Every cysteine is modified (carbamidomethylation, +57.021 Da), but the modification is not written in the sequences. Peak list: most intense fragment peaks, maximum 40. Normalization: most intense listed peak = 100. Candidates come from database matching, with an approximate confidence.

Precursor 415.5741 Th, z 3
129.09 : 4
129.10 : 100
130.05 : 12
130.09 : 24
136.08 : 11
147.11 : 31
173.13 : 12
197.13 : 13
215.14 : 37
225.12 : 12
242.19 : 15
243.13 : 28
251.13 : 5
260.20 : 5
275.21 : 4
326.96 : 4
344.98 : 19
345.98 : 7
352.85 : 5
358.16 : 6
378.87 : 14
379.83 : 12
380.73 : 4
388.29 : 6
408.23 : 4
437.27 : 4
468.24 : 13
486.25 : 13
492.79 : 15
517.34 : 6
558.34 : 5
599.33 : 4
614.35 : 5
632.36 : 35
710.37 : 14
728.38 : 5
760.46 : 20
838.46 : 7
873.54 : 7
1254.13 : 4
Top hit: [Acetyl]-SIEIKDELKK
Confidence: near certain
Chemical formula: C55H97N13O19
Monoisotopic mass: 1243.7024 Da
Mass error: -1.5 ppm
Bond coverage: 9 of 9
Species: Homo sapiens
Measured neutral mass: 1243.700 Da
Peak labels:
129.10: y1-H2O
215.14: a2
632.36: y5
147.11: y1
243.13: b2
130.09: y1-NH3
760.46: y6
492.79: y8-H2O 2+
242.19: IK internal
710.37: b6-H2O
486.25: EIKD internal
225.12: b2-H2O
130.05: b1
873.54: y7
517.34: y4
388.29: y3
358.16: DEL internal
558.34: y9 2+
728.38: b6
614.35: y5-H2O
437.27: y7 2+
275.21: y2
380.73: y6 2+

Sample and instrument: organism=Homo sapiens. Cleavage enzyme: trypsin. Dissociation method: HCD.